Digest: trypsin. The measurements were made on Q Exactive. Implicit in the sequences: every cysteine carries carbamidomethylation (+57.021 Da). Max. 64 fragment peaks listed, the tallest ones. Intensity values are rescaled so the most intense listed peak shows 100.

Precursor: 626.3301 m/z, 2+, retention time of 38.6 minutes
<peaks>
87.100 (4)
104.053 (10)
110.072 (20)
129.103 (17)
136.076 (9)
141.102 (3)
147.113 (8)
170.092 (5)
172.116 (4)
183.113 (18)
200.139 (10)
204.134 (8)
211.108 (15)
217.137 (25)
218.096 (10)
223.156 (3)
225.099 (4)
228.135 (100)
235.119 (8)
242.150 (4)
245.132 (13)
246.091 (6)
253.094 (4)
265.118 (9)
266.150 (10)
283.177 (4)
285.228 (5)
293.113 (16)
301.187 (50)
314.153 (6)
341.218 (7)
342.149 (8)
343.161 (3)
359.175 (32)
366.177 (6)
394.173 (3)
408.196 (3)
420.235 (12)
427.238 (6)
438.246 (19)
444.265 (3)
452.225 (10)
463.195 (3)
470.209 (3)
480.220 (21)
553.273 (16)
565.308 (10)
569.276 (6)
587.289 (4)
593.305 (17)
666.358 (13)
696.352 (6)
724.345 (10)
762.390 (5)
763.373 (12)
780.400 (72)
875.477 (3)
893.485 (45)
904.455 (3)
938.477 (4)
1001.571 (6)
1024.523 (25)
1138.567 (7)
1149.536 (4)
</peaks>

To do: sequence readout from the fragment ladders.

Precursor (2+) at m/z 626.3301: neutral mass 1250.646 Da.

Starting from water plus a proton (19.018), the y series reads from the C-terminus:
y1 147.113: +128.095 = K
y2 204.134: +57.021 = G
y3 301.187: +97.053 = P
y4 438.246: +137.059 = H
y5 553.273: +115.027 = D
y6 666.358: +113.085 = L/I
y7 780.400: +114.042 = N
y8 893.485: +113.085 = L/I
y9 1024.523: +131.038 = M
y10 1138.567: +114.044 = N
Mass difference, last y ion to MH+: 113.09 = L/I

b-ion series, N-terminus onward, starting at 1.007 (a proton):
b2 228.135: +227.128 = a gap that may be A + R, or L/I + N, or Q + V (this step gives no order)
b3 359.175: +131.040 = M

The peptide in the match is LNMINIDHPGK, at 1250.644 Da by calculation. The mass differences alone cannot distinguish L from I.

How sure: firm
Fragment matches: y1 (147.113), y2 (204.134), y3 (301.187), y4 (438.246), y5 (553.273), y6 (666.358), y7 (780.400), y8 (893.485), y9 (1024.523), y10 (1138.567), b2 (228.135), b3 (359.175), y1-H2O (129.103), y3-H2O (283.177), y4-H2O (420.235), y7-H2O (762.390), y7-NH3 (763.373), y8-H2O (875.477), b2-NH3 (211.108), b3-NH3 (342.149), b5-NH3 (569.276), a2 (200.139), MI-CO internal (217.137), NM-CO internal (218.096), DH-CO internal (225.099), HP internal (235.119), MI internal (245.132), NM internal (246.091), DH internal (253.094), INI internal (341.218), NID internal (343.161), IDH internal (366.177), NIDH internal (480.220), imm(M) (104.053), imm(H) (110.072)